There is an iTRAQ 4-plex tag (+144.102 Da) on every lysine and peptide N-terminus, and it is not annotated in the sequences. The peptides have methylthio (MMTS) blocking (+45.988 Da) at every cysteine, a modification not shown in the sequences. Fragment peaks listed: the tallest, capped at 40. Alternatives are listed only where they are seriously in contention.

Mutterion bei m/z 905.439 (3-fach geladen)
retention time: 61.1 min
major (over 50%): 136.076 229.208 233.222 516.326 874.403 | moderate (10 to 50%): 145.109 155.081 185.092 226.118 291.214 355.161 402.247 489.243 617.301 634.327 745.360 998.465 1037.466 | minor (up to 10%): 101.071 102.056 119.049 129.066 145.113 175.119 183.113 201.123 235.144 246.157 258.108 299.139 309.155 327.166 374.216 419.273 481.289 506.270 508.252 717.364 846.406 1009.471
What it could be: {"TQDQQEYYVTTPGAEVEDPQK": "99%"}
Modified residues: only the fixed ones
Monoisotopic mass: 2713.2963 Da
Explained intensity: 75%
Protein: Ankyrin-2 (Ank2, Q8C8R3)
Residues: 3708-3728
Neutral mass: 2713.295 Da
Order not fixed by the main ion series: Y8-D18
Peak annotations:
y_1	291.214
y_2	419.273
y_3	516.326
b_1	246.157
b_2	374.216
b_3	489.243
b_4	617.301
b_5	745.360
b_6	874.403
b_7	1037.466
y_2-NH3	402.247
a_5	717.364
a_6	846.406
a_7	1009.471
int(GA)	129.066
int(PG)	155.081
int(VT-H2O)	183.113
int(VT)	201.123
int(PQ)	226.118
int(QE)	258.108
int(TPGA)	327.166
int(PGAE)	355.161
imm Q	101.071
imm E	102.056
imm Y	136.076
cleaved tag	145.109

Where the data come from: organism=Mus musculus. Sample conditions: strain: 129S1 background; material: striatal synaptosomes; itraq channels: wild type and Igf2 enhancer knockout striatum pools. The protease used was trypsin. MS used: Q Exactive.